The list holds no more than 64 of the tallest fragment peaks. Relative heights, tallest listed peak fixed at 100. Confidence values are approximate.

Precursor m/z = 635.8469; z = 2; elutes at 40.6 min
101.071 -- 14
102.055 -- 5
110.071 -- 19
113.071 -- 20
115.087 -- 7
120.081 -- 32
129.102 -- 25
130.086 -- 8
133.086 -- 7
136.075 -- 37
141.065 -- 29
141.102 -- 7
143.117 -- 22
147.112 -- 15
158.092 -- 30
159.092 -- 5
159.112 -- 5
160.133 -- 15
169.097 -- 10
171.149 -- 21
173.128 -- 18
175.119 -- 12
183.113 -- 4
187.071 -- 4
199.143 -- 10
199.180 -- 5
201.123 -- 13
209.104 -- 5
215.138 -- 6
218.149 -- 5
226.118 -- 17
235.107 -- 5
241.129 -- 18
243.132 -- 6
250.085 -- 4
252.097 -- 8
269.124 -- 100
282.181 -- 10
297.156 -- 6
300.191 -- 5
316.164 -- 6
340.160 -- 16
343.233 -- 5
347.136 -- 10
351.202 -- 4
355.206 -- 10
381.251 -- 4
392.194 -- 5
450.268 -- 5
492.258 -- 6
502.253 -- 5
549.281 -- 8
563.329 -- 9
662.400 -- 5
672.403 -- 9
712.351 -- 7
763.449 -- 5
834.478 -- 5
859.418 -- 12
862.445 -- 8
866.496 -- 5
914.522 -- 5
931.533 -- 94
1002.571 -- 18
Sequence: [Carbamyl]-PQAPATVGLAFR
Confidence in the match: confident, 99%
Lower-ranked matches: none found
Molecular formula: C57H91N17O16
Calculated monoisotopic mass: 1269.6830 Da
Share of listed intensity explained: 55%
Bonds covered: 8 of 11
Measured neutral mass: 1269.679 Da
Order not shown by the fragments: G8-F11
Peak labels: 101.071 immonium Q | 113.071 a1 | 120.081 immonium F | 141.065 b1 | 141.102 int. AP-CO | 158.092 y1-NH3 | 169.097 int. AP | 173.128 int. TV-CO | 175.119 y1 | 183.113 int. TV-H2O | 201.123 int. TV | 241.129 a2 | 252.097 b2-NH3 | 269.124 b2 | 297.156 int. QAP | 340.160 b3 | 563.329 y5 | 662.400 y6 | 763.449 y7 | 834.478 y8 | 931.533 y9 | 1002.571 y10

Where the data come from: Species: Homo sapiens. Sample conditions: run type: fraction series; strain: HCCLM3; material: cells; health: hepatocellular carcinoma; method: Q Exactive, data-dependent LC-MS/MS. Which fragmentation method? HCD.